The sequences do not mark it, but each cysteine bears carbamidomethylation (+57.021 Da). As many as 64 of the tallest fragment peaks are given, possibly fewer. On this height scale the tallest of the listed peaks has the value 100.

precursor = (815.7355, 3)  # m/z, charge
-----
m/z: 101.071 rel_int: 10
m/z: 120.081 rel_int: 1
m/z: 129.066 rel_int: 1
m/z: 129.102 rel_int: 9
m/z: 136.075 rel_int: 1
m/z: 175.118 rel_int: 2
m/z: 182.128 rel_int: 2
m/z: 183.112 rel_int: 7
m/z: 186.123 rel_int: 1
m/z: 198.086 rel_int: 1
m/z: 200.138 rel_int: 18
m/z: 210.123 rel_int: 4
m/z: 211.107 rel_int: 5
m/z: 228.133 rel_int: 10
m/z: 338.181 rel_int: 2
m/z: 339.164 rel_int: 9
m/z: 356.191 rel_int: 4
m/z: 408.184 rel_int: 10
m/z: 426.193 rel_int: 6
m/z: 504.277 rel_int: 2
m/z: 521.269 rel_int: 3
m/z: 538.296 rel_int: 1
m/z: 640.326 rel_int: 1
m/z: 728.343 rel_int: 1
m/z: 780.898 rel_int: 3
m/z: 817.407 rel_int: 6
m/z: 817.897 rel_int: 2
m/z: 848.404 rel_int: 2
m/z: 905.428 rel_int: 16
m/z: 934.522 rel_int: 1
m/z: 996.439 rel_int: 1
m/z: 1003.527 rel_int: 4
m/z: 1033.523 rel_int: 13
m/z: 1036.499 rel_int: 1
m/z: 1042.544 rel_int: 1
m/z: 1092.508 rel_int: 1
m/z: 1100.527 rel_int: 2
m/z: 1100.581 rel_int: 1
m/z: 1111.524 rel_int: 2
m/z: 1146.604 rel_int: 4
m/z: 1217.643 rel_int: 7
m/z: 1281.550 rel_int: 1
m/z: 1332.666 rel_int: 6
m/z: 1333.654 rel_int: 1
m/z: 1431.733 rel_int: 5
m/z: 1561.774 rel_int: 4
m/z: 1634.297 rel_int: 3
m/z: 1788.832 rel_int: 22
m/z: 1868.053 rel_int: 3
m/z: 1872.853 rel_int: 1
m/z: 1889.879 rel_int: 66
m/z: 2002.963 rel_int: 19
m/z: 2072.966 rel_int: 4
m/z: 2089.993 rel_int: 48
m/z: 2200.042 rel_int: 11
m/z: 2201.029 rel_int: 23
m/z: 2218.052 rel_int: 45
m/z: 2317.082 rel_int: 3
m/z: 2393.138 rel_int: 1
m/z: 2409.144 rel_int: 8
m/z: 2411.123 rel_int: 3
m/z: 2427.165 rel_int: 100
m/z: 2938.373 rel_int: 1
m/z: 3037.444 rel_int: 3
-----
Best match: unassigned
Observed mass: 2444.185 Da

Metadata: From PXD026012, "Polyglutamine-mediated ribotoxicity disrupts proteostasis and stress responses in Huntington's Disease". Organisms in this study: Homo sapiens and Mus musculus. Sample details: method: HCD, Orbitrap MS/MS peak list (MaxQuant). Peptides were produced with trypsin as the protease. The peak lists were processed by MaxQuant, which moves fragments of known charge to their 1+ m/z.